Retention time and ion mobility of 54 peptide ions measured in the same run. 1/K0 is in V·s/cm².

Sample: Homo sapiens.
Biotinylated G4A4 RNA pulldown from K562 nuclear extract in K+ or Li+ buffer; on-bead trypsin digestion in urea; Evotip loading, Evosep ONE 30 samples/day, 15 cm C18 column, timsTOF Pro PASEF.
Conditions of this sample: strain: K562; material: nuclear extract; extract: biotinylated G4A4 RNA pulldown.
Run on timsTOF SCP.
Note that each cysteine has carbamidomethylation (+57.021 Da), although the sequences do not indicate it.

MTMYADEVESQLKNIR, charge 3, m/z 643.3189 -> 1/K0 0.901, RT 31.6 min
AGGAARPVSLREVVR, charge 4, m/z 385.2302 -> 1/K0 0.724, RT 15.5 min
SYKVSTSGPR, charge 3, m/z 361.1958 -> 1/K0 0.705, RT 9.4 min
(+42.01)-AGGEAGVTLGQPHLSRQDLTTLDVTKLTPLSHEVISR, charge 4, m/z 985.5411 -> 1/K0 1.168, RT 33.5 min
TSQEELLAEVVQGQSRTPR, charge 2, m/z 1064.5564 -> 1/K0 1.254, RT 30.2 min
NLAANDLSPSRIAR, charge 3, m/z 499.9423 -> 1/K0 0.746, RT 19.1 min
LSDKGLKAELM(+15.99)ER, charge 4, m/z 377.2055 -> 1/K0 0.729, RT 16.8 min
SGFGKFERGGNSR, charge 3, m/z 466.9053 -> 1/K0 0.771, RT 11.5 min
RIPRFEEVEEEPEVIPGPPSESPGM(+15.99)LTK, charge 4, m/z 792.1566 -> 1/K0 0.863, RT 26.9 min
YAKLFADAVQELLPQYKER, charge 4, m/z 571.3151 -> 1/K0 0.864, RT 37.5 min
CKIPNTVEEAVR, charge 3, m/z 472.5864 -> 1/K0 0.802, RT 18.0 min
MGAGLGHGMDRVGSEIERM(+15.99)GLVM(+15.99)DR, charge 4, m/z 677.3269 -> 1/K0 0.890, RT 23.7 min
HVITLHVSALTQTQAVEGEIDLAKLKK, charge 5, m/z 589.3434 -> 1/K0 0.876, RT 28.8 min
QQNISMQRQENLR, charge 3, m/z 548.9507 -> 1/K0 0.825, RT 13.2 min
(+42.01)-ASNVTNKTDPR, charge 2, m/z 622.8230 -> 1/K0 0.917, RT 11.0 min
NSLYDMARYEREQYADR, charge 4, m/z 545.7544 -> 1/K0 0.840, RT 26.6 min
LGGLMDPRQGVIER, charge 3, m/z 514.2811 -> 1/K0 0.738, RT 23.0 min
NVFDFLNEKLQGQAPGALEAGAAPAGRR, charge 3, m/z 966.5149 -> 1/K0 1.065, RT 35.5 min
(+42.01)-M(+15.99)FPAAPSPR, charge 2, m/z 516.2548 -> 1/K0 0.833, RT 23.1 min
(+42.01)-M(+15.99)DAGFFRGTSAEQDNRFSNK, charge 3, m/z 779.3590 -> 1/K0 0.985, RT 23.2 min
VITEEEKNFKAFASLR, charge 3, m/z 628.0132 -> 1/K0 0.909, RT 25.8 min
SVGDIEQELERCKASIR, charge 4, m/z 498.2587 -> 1/K0 0.793, RT 27.8 min
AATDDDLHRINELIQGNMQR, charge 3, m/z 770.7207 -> 1/K0 0.911, RT 32.1 min
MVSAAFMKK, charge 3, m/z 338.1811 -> 1/K0 0.682, RT 16.3 min
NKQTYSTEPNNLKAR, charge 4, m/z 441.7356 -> 1/K0 0.767, RT 9.6 min
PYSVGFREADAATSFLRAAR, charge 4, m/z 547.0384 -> 1/K0 0.851, RT 30.9 min
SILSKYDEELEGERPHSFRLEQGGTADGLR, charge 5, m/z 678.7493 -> 1/K0 0.929, RT 27.0 min
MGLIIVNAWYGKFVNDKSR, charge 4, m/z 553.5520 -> 1/K0 0.827, RT 37.6 min
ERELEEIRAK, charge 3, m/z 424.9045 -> 1/K0 0.701, RT 11.5 min
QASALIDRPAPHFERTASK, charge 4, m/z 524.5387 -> 1/K0 0.848, RT 15.2 min
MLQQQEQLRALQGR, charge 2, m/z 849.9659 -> 1/K0 1.089, RT 19.4 min
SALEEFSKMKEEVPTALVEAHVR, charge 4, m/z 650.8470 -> 1/K0 0.904, RT 32.1 min
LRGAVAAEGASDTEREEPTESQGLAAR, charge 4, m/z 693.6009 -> 1/K0 0.968, RT 15.3 min
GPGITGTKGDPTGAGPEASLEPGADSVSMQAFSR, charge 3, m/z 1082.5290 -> 1/K0 1.048, RT 28.3 min
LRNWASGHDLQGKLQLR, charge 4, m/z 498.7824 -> 1/K0 0.821, RT 20.2 min
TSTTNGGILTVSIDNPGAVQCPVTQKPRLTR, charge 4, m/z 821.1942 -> 1/K0 1.000, RT 25.3 min
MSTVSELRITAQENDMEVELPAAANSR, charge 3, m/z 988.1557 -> 1/K0 0.987, RT 31.0 min
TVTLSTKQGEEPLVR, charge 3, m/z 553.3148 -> 1/K0 0.835, RT 18.0 min
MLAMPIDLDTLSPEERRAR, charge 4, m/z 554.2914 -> 1/K0 0.834, RT 31.3 min
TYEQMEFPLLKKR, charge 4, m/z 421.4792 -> 1/K0 0.715, RT 25.7 min
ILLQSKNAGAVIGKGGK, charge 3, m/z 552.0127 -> 1/K0 0.861, RT 15.4 min
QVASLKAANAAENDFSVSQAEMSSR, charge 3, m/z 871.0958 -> 1/K0 0.936, RT 25.7 min
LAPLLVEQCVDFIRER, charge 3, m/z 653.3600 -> 1/K0 0.882, RT 35.1 min
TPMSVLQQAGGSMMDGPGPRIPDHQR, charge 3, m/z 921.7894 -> 1/K0 1.013, RT 29.6 min
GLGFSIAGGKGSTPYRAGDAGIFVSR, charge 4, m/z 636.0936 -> 1/K0 0.919, RT 28.6 min
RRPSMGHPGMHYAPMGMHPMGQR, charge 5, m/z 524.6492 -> 1/K0 0.865, RT 15.0 min
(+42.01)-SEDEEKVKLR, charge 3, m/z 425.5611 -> 1/K0 0.737, RT 13.2 min
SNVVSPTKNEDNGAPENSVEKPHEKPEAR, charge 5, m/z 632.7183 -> 1/K0 0.896, RT 10.0 min
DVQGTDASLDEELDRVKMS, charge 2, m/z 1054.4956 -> 1/K0 1.250, RT 29.7 min
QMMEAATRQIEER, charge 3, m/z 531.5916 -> 1/K0 0.828, RT 18.2 min
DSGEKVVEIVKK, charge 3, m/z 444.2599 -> 1/K0 0.714, RT 13.8 min
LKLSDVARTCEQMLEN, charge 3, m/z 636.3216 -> 1/K0 0.822, RT 29.8 min
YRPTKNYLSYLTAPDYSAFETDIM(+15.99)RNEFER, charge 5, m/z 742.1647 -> 1/K0 0.957, RT 35.8 min
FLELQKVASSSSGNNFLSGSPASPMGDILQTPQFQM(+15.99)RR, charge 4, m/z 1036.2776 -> 1/K0 0.939, RT 37.0 min